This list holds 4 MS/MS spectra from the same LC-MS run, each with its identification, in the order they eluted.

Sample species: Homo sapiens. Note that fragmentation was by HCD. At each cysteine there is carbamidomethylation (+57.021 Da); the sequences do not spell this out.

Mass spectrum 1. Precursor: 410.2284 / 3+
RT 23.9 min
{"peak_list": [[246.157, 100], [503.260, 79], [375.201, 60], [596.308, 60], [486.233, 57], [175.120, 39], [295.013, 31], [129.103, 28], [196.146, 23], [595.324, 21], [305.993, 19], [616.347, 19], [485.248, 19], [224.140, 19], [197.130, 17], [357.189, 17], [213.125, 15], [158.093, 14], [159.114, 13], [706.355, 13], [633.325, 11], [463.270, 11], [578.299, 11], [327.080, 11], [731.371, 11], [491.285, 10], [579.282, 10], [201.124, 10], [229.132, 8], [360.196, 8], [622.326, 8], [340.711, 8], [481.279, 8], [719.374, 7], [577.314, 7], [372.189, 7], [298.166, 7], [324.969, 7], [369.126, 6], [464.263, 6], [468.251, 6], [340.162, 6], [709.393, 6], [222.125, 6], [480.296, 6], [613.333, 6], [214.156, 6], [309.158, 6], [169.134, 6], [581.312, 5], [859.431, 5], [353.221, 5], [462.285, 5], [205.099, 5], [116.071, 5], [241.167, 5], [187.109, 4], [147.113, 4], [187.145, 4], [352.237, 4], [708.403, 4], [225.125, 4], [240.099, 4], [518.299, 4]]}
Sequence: QLKQDLQEAR
How sure: 99%
Modified residues: none
Molecular formula: C51H89N17O18
Theoretical neutral mass: 1227.6571 Da
Bond coverage: 7 of 9
From protein: Merlin (NF2, P35240)
Location: 453-462
Taxon: Homo sapiens
Residues whose order the peaks leave open: Q1-K3
Fragment matches:
  175.120 y1 +R
  246.157 y2 +A
  375.201 y3 +E
  503.260 y4 +Q
  616.347 y5 +L
  731.371 y6 +D
  859.431 y7 +Q
  613.333 b5
  158.093 y1-NH3
  229.132 y2-NH3
  357.189 y3-H2O
  485.248 y4-H2O
  486.233 y4-NH3
  224.140 b2-H2O
  225.125 b2-NH3
  352.237 b3-H2O
  353.221 b3-NH3
  480.296 b4-H2O
  481.279 b4-NH3
  595.324 b5-H2O
  596.308 b5-NH3
  298.166 b5-H2O++
  708.403 b6-H2O
  709.393 b6-NH3
  214.156 a2
  372.189 internal KQD

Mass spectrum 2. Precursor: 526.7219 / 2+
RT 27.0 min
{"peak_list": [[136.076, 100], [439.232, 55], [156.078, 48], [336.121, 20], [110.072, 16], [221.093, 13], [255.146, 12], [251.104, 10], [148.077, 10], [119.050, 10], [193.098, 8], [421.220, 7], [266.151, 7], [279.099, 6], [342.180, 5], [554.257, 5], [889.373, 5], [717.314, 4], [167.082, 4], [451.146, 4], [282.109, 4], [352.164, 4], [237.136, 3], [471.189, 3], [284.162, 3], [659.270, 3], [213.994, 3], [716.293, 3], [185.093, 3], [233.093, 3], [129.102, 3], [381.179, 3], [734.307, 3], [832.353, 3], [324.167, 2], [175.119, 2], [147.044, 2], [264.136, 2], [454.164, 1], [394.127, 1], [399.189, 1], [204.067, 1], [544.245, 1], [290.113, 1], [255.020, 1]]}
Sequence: YGDYDPSVH
How sure: 99%
Modified residues: none
Molecular formula: C47H61N11O17
Theoretical neutral mass: 1051.4247 Da
Bond coverage: 8 of 8
From protein: Merlin (NF2, P35240)
Location: 150-158
Taxon: Homo sapiens
Residues whose order the peaks leave open: none
Fragment matches:
  156.078 y1 +H
  255.146 y2 +V
  342.180 y3 +S
  439.232 y4 +P
  554.257 y5 +D
  832.353 y7 +DY
  889.373 y8 +G
  221.093 b2 +YG
  336.121 b3 +D
  237.136 y2-H2O
  324.167 y3-H2O
  421.220 y4-H2O
  193.098 a2
  167.082 internal PS-H2O
  185.093 internal PS
  251.104 internal DY-CO
  266.151 internal PSV-H2O
  279.099 internal DY
  284.162 internal PSV
  394.127 internal DYD
  399.189 internal DPSV
  451.146 internal GDYD
  110.072 imm(H)
  136.076 imm(Y)

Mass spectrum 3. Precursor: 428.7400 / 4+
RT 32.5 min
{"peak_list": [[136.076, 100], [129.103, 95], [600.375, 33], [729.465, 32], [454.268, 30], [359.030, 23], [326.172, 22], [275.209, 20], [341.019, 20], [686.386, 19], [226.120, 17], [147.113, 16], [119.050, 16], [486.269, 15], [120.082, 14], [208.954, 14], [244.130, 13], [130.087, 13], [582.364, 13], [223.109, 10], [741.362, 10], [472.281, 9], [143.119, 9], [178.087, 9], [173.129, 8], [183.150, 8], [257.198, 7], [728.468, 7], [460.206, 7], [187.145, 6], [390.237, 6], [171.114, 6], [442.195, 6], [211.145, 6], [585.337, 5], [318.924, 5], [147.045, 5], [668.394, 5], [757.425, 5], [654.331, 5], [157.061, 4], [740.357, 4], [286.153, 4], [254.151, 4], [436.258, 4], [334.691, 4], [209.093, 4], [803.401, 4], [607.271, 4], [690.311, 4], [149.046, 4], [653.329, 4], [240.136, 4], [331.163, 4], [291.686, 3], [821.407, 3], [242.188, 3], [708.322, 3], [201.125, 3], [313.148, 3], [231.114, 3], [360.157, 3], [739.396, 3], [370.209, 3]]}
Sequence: YSDKEFTIKPLDKK
How sure: 90%
Modified residues: none
Molecular formula: C79H126N18O24
Theoretical neutral mass: 1710.9192 Da
Bond coverage: 5 of 13
From protein: Merlin (NF2, P35240)
Location: 266-279
Taxon: Homo sapiens
Residues whose order the peaks leave open: Y1-I8, P10-L11
Fragment matches:
  147.113 y1 +K
  275.209 y2 +K
  390.237 y3 +D
  600.375 y5 +PL
  728.468 y6 +K
  129.103 y1-H2O
  130.087 y1-NH3
  257.198 y2-H2O
  582.364 y5-H2O
  291.686 y5-H2O++
  223.109 a2
  326.172 internal PLD
  331.163 internal SDK
  454.268 internal KPLD
  460.206 internal SDKE
  120.082 imm(F)
  136.076 imm(Y)

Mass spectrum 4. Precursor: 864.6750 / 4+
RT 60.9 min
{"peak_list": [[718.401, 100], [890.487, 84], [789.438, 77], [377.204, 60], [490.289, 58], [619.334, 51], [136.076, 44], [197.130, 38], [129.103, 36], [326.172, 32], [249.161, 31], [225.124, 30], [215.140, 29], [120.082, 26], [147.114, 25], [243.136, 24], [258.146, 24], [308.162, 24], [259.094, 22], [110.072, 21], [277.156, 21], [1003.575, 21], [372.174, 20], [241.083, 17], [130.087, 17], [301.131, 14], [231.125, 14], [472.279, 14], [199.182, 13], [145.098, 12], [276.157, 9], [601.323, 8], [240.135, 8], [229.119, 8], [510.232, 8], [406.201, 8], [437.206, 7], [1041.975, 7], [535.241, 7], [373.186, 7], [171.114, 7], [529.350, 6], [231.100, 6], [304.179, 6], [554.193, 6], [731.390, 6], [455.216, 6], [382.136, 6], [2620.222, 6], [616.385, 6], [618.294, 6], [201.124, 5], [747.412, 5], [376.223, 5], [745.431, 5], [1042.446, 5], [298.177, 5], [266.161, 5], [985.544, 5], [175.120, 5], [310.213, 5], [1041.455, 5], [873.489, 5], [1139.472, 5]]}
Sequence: KHEDGDSNGTFFVYHAIYLEELTAVELTEK
How sure: 90%
Modified residues: none
Molecular formula: C156H231N37O52
Theoretical neutral mass: 3454.6569 Da
Bond coverage: 11 of 29
From protein: Alpha-globin transcription factor CP2 (TFCP2, Q12800)
Location: 414-443
Taxon: Homo sapiens
Residues whose order the peaks leave open: K1-H2, E3-D4, G5-E21
Fragment matches:
  147.114 y1 +K
  276.157 y2 +E
  377.204 y3 +T
  490.289 y4 +L
  619.334 y5 +E
  718.401 y6 +V
  789.438 y7 +A
  890.487 y8 +T
  1003.575 y9 +L
  266.161 b2 +KH
  510.232 b4 +ED
  129.103 y1-H2O
  130.087 y1-NH3
  258.146 y2-H2O
  472.279 y4-H2O
  601.323 y5-H2O
  171.114 internal AV
  197.130 internal LT-H2O
  201.124 internal VE-CO
  215.140 internal LT
  225.124 internal LE-H2O
  229.119 internal VE
  231.100 internal TE
  241.083 internal EE-H2O
  243.136 internal LE
  249.161 internal IY-CO
  259.094 internal EE
  277.156 internal IY
  301.131 internal YH
  382.136 internal HED
  406.201 internal YLE
  535.241 internal YLEE
  110.072 imm(H)
  120.082 imm(F)
  136.076 imm(Y)